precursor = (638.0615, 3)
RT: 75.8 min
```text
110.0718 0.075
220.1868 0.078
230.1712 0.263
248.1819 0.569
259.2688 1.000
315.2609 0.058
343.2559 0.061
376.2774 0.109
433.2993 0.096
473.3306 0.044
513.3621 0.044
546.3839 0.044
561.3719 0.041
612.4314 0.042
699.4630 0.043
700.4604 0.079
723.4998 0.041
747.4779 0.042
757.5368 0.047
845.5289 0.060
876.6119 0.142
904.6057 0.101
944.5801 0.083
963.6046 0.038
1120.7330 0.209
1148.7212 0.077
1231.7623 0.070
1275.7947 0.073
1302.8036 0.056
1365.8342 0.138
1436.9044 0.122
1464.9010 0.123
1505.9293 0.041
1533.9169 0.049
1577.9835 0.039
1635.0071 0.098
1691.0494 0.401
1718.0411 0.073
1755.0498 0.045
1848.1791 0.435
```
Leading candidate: (tmt)-IGK(tmt)FPFM(ox)AIGK(tmt), probability 0.90
Modified residues: a TMT 6/10/11-plex tag on the N-terminus, a TMT 6/10/11-plex tag on K3, oxidation on M7 and a TMT 6/10/11-plex tag on K11
Elemental formula: C83[13C]12H153N16[15N]3O19S
Monoisotopic mass: 1911.1624 Da
Precursor error: +0.1 ppm
Intensity explained: 29%
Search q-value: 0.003
Organism: Bacillus subtilis
Interpreted peaks: y1 = 376.2774; y2 = 433.2993; y3 = 546.3839; b1 = 343.2559; b3 = 757.5368; b4 = 904.6057; b6 = 1148.7212; y5-64 = 700.4604; y7-64 = 944.5801; y10-64 = 1505.9293; b7-64 = 1231.7623; b8-64 = 1302.8036; a1 = 315.2609; a4 = 876.6119; a6 = 1120.7330; whole tag = 230.1712

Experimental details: Sample: Bacillus subtilis PY79. The sample: strain: PY79; material: mature spores; extract: high pH reversed-phase peptide fraction; fraction: 8. Proteins were proteolysed with trypsin. Which instrument? Orbitrap Fusion.